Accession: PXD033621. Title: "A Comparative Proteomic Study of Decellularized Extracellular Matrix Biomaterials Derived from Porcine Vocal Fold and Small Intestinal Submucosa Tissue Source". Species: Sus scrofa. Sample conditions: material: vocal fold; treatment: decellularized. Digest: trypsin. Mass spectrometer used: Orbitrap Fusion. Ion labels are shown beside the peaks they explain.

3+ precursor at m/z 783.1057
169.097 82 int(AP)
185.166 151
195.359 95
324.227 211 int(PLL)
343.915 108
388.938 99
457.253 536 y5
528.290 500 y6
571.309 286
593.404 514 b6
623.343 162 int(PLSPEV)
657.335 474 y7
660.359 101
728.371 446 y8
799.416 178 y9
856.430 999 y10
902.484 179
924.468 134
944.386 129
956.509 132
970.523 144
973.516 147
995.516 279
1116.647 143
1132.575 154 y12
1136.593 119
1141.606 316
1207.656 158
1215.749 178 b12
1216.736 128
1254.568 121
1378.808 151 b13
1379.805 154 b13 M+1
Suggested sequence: LGVPLLPLSPEVYLGAAEAPGAGR
Reliability: fairly high, 90%
Other possibilities: none in contention
Calculated mass: 2346.2947 Da | Error: +0.2 ppm | Cleavages seen: 9 of 23 | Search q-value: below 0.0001 | Measured neutral mass: 2346.295 Da